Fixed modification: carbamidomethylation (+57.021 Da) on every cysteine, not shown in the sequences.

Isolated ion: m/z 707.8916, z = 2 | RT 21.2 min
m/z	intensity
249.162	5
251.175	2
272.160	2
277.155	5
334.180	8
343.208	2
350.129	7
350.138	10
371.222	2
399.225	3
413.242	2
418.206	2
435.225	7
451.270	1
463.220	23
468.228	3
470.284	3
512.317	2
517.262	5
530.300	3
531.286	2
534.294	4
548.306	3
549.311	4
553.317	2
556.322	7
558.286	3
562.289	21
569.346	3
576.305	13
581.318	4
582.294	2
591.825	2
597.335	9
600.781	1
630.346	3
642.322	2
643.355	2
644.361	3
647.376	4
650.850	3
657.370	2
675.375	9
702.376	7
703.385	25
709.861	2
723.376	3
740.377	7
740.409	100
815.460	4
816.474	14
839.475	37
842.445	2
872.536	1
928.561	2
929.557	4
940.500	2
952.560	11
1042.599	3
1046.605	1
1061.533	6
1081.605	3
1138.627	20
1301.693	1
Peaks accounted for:
556.32 → y5
643.36 → y6 +S
740.41 → y7 +P
839.48 → y8 +V
952.56 → y9 +I
1081.61 → y10 +E
1138.63 → y11 +G
1301.69 → y12 +Y
277.16 → b2 +IY
334.18 → b3 +G
463.22 → b4 +E
576.31 → b5 +I
675.38 → b6 +V
723.38 → y7-NH3
657.37 → b6-H2O
249.16 → a2
435.23 → a4
548.31 → a5
647.38 → a6
350.14 → internal YGE
399.23 → internal GEIV
First choice: IYGEIVPSPVANR [near certain]
Modified residues: none
Elemental formula: C64H103N17O19
Calculated mass: 1413.7616 Da
Precursor error: +5.0 ppm
Explained intensity: 60%
Bond coverage: 8 of 12
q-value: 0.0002
Measured neutral mass: 1413.769 Da
Residues the ladder does not order: P9-R13
Looks chimeric with: GALQNIIPASTGAAK (2+), giving y6 534.29, b6 597.34, y8 702.38, y9 815.46, y11 1042.60

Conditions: The proteins had been digested by trypsin. The mass spectrometer was timsTOF Pro.